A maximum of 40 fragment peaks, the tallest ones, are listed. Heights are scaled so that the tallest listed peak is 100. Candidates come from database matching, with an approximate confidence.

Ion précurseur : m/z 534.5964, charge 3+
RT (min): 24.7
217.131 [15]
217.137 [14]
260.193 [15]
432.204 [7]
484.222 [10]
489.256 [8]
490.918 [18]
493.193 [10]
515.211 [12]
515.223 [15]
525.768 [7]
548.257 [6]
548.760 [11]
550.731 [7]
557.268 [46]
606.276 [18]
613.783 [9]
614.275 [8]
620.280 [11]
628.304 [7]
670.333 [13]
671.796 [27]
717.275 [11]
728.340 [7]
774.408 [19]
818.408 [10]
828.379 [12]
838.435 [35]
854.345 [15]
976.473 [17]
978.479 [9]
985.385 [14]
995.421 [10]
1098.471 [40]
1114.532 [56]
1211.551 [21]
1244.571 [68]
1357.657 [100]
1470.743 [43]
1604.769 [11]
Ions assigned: {"y11": 1357.657, "y10": 1244.571, "y9++": 557.268, "y12": 1470.743, "b11++": 671.796, "y6": 774.408, "y12+++": 490.918, "y8": 976.473, "N(+0.98)NRE internal": 515.223, "y2": 260.193, "a2": 217.137, "y11-H2O++": 670.333, "b7": 828.379, "y9-NH3++": 548.760, "y10-H2O++": 613.783, "b4": 489.256, "b10++": 614.275, "b12++": 728.340, "y9-H2O++": 548.257}
Ranked matches:
#1 MLLMHSN(+0.98)NREDIK, secure
Modifications: deamidation on N7; Calculated mass: 1600.7701 Da; Precursor error: -1.7 ppm; Bonds covered: 9 of 12; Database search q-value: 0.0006; Protein match: Elongation factor G (fusA, B8H414); Location: 355-367; Organism: Caulobacter vibrioides

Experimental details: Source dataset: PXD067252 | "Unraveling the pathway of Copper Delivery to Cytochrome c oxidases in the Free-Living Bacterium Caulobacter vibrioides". The sample analysed here came from Caulobacter vibrioides NA1000. Sample details: strain: NA1000; material: whole cells. Digested with trypsin. Acquired on timsTOF Pro.